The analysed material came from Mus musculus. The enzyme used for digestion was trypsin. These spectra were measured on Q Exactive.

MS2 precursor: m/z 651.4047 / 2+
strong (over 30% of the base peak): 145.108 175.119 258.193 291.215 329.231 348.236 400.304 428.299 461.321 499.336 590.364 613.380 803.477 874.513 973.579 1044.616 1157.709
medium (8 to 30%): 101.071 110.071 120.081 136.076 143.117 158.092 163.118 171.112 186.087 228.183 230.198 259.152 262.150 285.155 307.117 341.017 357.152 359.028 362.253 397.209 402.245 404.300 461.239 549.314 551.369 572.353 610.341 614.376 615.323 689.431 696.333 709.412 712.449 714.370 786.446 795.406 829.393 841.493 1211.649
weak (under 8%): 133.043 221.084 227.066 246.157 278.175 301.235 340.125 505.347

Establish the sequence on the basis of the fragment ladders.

The precursor at m/z 651.4047 with charge 2+ has a neutral mass of 1300.795 Da.

Stepping through the y ions from the C-terminus, beginning from water plus a proton (19.018):
y1 291.215: +272.197 = K(+144.10)
y2 348.236: +57.021 = G
y3 461.321: +113.085 = L/I
y4 590.364: +129.043 = E
y5 689.431: +99.067 = V
y6 803.477: +114.046 = N
y7 874.513: +71.036 = A
y8 973.579: +99.066 = V
y9 1044.616: +71.037 = A
Delta (MH+ - last y): 257.19 = L/I with the terminal +144.10

b ions, from the N-terminus, starting at a proton (1.007):
b1 258.193: +257.186 = L/I with the terminal +144.10
b2 329.231: +71.038 = A
b3 428.299: +99.068 = V
b4 499.336: +71.037 = A
b5 613.380: +114.044 = N
b6 712.449: +99.069 = V
b7 841.493: +129.044 = E
What remains between the final b ion and the whole peptide (MH+, less water)? 442.30 = residues not identified by this step

[+144.1021]-LAVANVELGK[+144.1021], calculated mass 1300.796 Da, is the peptide that was matched. Telling L from I takes more than these masses.

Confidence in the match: 99%
Interpreted peaks: y1 (291.215); y2 (348.236); y7 (874.513); b3 (428.299); whole tag (145.108); y3 (461.321); b2 (329.231); y4 (590.364); y9 (1044.616); b1 (258.193); a3 (400.304); y6 (803.477); b5 (613.380); b4 (499.336); y8 (973.579); y5 (689.431); a1 (230.198); y4-H2O (572.353); b6 (712.449); internal AN-CO (158.092); b7 (841.493); internal AV-CO (143.117); internal AN (186.087); y6-NH3 (786.446); internal AV (171.112); internal VAN (285.155); y6²⁺ (402.245); a2 (301.235)